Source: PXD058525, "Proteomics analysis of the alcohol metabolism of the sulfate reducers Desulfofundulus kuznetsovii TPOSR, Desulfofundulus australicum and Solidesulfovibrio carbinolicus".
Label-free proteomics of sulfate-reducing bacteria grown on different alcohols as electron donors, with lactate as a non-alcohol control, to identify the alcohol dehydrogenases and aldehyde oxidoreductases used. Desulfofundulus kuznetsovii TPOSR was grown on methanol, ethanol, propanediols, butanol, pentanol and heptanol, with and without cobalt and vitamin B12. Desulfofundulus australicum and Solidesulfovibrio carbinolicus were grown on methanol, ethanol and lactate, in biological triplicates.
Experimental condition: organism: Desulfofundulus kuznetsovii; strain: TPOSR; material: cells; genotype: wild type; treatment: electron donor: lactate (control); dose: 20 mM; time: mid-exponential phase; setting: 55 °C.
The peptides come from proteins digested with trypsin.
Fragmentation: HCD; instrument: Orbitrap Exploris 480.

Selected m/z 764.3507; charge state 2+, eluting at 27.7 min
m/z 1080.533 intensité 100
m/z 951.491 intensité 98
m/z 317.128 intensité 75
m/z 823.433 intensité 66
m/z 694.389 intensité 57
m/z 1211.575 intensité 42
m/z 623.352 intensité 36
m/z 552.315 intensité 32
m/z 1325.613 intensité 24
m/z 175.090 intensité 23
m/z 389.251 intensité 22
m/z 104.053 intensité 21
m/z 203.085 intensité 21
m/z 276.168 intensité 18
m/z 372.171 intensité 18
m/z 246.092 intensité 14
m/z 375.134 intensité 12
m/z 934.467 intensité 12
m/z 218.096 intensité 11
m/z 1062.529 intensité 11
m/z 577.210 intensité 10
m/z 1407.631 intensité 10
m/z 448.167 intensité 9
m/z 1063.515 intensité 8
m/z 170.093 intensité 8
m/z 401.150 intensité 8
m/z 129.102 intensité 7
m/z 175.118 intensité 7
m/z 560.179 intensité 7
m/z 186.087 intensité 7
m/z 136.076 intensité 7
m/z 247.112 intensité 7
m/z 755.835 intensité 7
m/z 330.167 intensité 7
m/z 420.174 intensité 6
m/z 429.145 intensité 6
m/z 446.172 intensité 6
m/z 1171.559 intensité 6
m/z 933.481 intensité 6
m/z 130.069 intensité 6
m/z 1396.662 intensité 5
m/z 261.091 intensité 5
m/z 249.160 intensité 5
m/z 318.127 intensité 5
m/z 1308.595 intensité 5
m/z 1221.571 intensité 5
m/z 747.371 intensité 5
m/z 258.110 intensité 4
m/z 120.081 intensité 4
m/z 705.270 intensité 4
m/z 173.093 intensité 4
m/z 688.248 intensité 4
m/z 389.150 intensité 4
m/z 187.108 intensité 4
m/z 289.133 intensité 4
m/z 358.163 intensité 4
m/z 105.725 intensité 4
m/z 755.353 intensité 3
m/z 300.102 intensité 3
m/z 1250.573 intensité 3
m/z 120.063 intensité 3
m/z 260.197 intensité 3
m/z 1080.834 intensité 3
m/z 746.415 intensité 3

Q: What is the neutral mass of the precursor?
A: 1526.687 Da, calculated as (m/z − 1.00728) × 2.

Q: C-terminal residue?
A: Arginine, written R.

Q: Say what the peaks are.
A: 175.118: y1 | 276.168: y2 | 389.251: y3 | 552.315: y4 | 623.352: y5 | 694.389: y6 | 823.433: y7 | 951.491: y8 | 1080.533: y9 | 1211.575: y10 | 1325.613: y11 | 1396.662: y12 | 203.085: b2 | 317.128: b3 | 448.167: b4 | 577.210: b5 | 705.270: b6 | 933.481: y8-H2O | 934.467: y8-NH3 | 1062.529: y9-H2O | 1063.515: y9-NH3 | 1308.595: y11-NH3 | 300.102: b3-NH3 | 688.248: b6-NH3 | 175.090: a2 | 289.133: a3 | 420.174: a4 | 755.835: prec-NH3^2 | 186.087: int AN | 218.096: int NM-CO | 246.092: int NM | 258.110: int EQ | 261.091: int ME | 375.134: int NME | 389.150: int MEQ | 446.172: int ANME | 104.053: imm(M) | 136.076: imm(Y)

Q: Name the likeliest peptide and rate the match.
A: MANMEQEAAYLTR (0.99)